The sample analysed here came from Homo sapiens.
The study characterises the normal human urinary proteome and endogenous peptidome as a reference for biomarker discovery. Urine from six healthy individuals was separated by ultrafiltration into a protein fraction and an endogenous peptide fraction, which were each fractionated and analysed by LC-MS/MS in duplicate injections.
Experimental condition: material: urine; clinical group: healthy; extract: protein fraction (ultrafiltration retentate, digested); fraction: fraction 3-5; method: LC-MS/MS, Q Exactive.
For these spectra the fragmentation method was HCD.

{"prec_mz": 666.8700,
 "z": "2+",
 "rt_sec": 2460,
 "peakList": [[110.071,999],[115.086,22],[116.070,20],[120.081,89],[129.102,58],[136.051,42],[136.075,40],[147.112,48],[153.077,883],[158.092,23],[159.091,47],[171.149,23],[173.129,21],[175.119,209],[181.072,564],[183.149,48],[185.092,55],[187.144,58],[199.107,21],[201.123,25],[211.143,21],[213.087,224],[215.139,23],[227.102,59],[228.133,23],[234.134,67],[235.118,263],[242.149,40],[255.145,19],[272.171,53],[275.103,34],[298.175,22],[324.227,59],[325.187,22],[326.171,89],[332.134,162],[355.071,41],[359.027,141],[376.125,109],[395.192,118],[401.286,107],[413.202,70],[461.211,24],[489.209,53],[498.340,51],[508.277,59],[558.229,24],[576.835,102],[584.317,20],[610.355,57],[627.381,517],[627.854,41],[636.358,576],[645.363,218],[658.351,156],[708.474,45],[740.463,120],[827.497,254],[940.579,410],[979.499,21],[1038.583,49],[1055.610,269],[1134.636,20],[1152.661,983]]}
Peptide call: [Carbamyl]-HPDLSIPELLR
Posterior probability: 0.99
Mods: carbamylation on the N-terminus; Monoisotopic mass: 1331.7197 Da; Error: +4.3 ppm; Matched intensity: 70%; Source protein: Afamin (AFM, P43652); Observed mass: 1331.725 Da; Order taken from the database: P7-E8
Annotated peaks: {"175.119": "y1", "401.286": "y3", "627.381": "y5", "740.463": "y6", "827.497": "y7", "940.579": "y8", "1055.610": "y9", "1152.661": "y10", "576.835": "y10++", "181.072": "b1", "158.092": "y1-NH3", "610.355": "y5-NH3", "1038.583": "y9-NH3", "153.077": "a1", "658.351": "precursor-NH3++", "173.129": "LS-CO internal", "183.149": "IP-CO internal", "185.092": "PD-CO internal", "199.107": "PE-CO internal", "201.123": "LS internal", "211.143": "IP internal", "213.087": "PD internal", "227.102": "PE internal", "298.175": "SIP internal", "326.171": "PDL internal", "413.202": "PDLS internal", "110.071": "Imm-H"}